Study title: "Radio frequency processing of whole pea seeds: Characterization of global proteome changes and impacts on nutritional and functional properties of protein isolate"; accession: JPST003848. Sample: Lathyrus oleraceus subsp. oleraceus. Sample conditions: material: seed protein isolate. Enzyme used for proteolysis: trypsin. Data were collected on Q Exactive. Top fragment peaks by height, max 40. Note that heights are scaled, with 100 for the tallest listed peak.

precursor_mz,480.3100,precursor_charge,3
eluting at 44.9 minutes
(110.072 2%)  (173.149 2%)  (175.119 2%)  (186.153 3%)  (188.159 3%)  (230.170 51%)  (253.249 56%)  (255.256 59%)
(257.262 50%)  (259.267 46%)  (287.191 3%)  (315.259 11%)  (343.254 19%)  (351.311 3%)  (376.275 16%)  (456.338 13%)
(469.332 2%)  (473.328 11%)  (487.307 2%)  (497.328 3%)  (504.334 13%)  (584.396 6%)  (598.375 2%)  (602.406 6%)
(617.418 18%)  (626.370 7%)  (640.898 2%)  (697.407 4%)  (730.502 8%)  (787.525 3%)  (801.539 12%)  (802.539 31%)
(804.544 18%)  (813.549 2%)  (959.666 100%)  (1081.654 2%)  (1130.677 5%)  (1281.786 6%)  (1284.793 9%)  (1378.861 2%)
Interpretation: [TMT6plex]-GPLEALRPK[TMT6plex] - 90%
Precursor error: +0.6 ppm
Intensity explained: 16%
Bonds covered: 6 of 8
Observed mass: 1437.908 Da
Fragment assignments:
230.17	cleaved tag
287.19	b_1
376.28	y_1
469.33	a_3
473.33	y_2
497.33	b_3
598.38	a_4
626.37	b_4
697.41	b_5
813.55	y_5